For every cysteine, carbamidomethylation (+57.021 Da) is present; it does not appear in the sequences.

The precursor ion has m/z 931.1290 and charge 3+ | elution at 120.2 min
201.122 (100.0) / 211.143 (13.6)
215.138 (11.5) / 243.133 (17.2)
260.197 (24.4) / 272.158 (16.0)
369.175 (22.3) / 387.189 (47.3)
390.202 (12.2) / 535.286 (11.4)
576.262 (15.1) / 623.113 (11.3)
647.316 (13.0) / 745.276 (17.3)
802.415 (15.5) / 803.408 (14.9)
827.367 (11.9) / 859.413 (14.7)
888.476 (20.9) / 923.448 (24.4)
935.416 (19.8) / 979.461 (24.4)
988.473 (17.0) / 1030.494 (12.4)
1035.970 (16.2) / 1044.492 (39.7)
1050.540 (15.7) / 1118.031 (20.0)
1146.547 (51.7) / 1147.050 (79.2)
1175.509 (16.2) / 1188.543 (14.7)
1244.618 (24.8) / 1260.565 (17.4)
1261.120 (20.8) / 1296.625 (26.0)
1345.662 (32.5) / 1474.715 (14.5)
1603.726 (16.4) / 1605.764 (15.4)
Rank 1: SLADIGFLEEIEETGHTFEENAVLK (99%)
PTMs: none | Formula: C124H191N29O44 | Calculated monoisotopic mass: 2790.3600 Da | Explained intensity: 67% | Bond coverage: 14 of 24 | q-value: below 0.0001
Peak annotations: 201.12 b(2), 215.14 int(LE-CO), 243.13 int(LE), 260.20 y(2), 272.16 b(3), 369.18 b(4)-H2O, 387.19 b(4), 390.20 int(FLE), 802.42 y(7), 923.45 y(16)++, 979.46 y(17)-NH3++, 1035.97 y(18)-NH3++, 1044.49 y(18)++, 1050.54 y(9), 1118.03 y(19)++, 1146.55 y(20)++, 1147.05 y(20)++ isotope, 1244.62 y(11), 1345.66 y(12), 1474.72 y(13), 1603.73 y(14)

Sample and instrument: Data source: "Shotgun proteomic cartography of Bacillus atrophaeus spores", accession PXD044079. Sample source (organism): Bacillus atrophaeus ATCC 9372. The sample: strain: ATCC 9372; material: spores; extract: SDS-PAGE single band, trypsin digest. Proteins were cut into peptides with trypsin. Instrument of acquisition: Q Exactive HF.